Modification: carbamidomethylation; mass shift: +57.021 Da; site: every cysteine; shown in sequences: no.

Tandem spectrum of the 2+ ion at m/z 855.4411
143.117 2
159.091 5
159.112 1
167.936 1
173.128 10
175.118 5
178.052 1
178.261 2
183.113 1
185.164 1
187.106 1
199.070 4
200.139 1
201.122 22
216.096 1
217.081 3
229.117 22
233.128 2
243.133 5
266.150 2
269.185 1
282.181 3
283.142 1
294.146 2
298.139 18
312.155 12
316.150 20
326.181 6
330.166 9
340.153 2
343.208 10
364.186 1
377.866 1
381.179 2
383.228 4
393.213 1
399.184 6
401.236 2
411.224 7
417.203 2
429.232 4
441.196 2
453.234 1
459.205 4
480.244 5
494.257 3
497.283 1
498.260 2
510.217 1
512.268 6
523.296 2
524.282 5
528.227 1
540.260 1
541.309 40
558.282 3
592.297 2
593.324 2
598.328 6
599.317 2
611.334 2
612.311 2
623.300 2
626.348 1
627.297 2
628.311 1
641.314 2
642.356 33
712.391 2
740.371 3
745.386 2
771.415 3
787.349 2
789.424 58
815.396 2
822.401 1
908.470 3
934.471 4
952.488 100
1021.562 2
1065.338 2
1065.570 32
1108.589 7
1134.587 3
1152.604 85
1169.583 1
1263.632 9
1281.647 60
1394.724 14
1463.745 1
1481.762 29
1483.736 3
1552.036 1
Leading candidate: VESLESLYFTPTPAR
Match probability: 0.99
Lower-ranked matches: none found
Modified residues: none
Chemical formula: C78H120N18O25
Theoretical neutral mass: 1708.8672 Da
Matched intensity: 83%
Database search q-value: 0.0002
Protein match: Nuclear mitotic apparatus protein 1 (Numa1, E9Q7G0)
Species: Mus musculus
Fragment annotation: 952.488 [y8] | 1152.604 [y10] | 1281.647 [y11] | 789.424 [y7] | 541.309 [y5] | 642.356 [y6] | 1065.570 [y9] | 1481.762 [y13] | 201.122 [a2] | 229.117 [b2] | 316.150 [b3] | 298.139 [b3-18] | 1394.724 [y12] | 312.155 [internal-ESL-18] | 343.208 [y3] | 330.166 [internal-ESL] | 1263.632 [y11-18] | 411.224 [b4-18] | 326.181 [y3-17] | 524.282 [y5-17] | 243.133 [internal-LE] | 175.118 [y1] | 934.471 [y8-18] | 199.070 [internal-ES-18] | 429.232 [b4] | 459.205 [internal-ESLE] | 771.415 [y7-18] | 1134.587 [y10-18] | 217.081 [internal-ES] | 558.282 [b5] | 627.297 [b6-18] | 401.236 [a4] | 523.296 [y5-18] | 1463.745 [y13-18] | 540.260 [b5-18] | 364.186 [internal-SLY]

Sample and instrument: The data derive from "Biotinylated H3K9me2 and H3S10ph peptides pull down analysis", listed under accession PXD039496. Sample: Mus musculus. Recorded for this sample: strain: EGFP-SSC cell line; material: spermatogonial stem cell lysate; treatment: H3K9me2 peptide bait; time: 48 h differentiation co-culture; extract: biotin-streptavidin peptide pull-down, on-bead digest. Cleaved with trypsin. What were the spectra measured on? Orbitrap Fusion Lumos. Charge deconvolution was applied to those fragments whose charge was readable.